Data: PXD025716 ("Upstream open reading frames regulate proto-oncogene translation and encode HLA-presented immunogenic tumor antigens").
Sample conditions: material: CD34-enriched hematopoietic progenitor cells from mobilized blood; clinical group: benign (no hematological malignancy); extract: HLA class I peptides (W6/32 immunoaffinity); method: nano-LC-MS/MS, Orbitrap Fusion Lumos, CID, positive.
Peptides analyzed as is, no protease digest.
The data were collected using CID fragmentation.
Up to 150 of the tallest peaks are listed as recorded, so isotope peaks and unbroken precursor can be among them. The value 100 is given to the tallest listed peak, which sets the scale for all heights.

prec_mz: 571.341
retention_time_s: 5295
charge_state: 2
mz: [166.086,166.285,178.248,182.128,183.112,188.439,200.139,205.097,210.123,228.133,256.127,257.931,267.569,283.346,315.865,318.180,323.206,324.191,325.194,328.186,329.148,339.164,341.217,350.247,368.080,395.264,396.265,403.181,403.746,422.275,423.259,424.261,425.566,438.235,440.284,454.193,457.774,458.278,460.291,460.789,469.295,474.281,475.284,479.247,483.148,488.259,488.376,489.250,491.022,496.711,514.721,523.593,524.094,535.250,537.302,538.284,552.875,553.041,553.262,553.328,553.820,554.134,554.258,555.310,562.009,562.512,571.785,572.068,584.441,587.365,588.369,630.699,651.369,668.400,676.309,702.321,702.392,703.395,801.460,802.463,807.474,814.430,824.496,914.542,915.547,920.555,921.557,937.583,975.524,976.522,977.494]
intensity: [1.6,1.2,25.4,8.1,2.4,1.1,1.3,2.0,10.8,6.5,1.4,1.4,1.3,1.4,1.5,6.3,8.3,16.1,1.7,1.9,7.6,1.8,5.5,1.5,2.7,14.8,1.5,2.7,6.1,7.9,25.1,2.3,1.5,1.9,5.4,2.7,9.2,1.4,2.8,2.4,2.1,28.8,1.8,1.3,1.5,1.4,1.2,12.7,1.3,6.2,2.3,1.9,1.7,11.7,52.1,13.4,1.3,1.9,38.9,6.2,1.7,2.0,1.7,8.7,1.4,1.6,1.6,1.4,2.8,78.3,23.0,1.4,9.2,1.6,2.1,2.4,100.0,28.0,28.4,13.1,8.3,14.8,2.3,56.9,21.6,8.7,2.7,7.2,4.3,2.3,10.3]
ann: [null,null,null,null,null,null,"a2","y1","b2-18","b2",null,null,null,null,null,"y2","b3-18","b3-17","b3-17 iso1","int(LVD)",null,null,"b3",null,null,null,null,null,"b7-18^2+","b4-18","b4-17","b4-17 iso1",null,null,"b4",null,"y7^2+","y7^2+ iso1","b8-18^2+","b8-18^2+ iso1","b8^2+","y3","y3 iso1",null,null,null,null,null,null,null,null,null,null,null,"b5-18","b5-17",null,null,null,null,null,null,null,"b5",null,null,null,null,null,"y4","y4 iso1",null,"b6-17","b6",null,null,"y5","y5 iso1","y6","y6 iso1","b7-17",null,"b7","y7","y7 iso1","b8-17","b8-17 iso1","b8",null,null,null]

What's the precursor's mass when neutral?
Computed: 1140.667 Da. Method: (m/z − 1.00728) × 2.

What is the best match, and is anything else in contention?
QVLVDIRLW
Estimated probability: 0.99

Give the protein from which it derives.
Anillin (ANLN, Q9NQW6), residues 1104 to 1112.

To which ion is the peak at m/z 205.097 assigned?
That's y1 at m/z 205.097, in other words the last residue (W), charge 1+.

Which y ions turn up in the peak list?
y1, y2, y3, y4, y5, y6 and y7.

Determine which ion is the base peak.
The signal at m/z 702.392 corresponds to y5, namely the last 5 residues (DIRLW), charge 1+.